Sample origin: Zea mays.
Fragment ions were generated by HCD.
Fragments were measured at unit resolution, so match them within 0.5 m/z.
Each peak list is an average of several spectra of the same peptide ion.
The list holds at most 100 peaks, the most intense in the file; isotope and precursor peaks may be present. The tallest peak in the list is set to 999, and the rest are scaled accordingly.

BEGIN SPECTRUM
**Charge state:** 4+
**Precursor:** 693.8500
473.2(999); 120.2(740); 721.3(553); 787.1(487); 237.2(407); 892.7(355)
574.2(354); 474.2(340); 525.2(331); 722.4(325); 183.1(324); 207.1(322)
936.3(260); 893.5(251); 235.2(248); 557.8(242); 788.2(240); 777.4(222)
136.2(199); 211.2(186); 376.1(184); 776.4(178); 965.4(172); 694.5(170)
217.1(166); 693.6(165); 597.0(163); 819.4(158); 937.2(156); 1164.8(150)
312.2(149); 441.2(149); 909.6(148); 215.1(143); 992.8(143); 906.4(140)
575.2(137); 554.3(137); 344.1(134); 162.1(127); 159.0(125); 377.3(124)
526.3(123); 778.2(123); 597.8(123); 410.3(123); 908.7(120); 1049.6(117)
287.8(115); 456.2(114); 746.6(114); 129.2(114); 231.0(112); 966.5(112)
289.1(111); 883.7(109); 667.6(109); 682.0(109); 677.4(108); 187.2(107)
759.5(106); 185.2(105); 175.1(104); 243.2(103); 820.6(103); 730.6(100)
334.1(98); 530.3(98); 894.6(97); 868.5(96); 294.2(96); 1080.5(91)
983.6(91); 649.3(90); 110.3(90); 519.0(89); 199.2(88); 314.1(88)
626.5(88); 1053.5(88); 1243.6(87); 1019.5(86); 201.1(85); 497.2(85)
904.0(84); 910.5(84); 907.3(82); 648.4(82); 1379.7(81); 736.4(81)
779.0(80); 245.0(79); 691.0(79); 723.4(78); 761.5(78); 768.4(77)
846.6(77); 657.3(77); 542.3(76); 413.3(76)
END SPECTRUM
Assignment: FSPLTELLSPGLHHYN(deam)PFFTPSGGR
Probability correct: 99%
Next best: none close
Calculated mass: 2771.3708 Da
Intensity explained: 40%
Order not shown by the fragments: F1-L4, T5-E6, L7-S9, P10-L12
Fragment matches: imm F = 120.2; y1 = 175.1; a2 = 207.1; b2-H2O = 217.1; y5(2+) = 237.2; y6(2+) = 287.8; y3 = 289.1; b3-H2O = 314.1; y4 = 376.1; y5-NH3 = 456.2; y5 = 473.2; y5 isotope = 474.2; y6 = 574.2; y6 isotope = 575.2; b6-H2O = 657.3; y12(2+) = 691.0; y7 = 721.3; y7 isotope = 722.4; y13(2+) = 759.5; y8 = 868.5; y16(2+) = 892.7; y9 = 965.4; y9 isotope = 966.5; y19(2+) = 1049.6; y10 = 1080.5; y21(2+) = 1164.8; y11 = 1243.6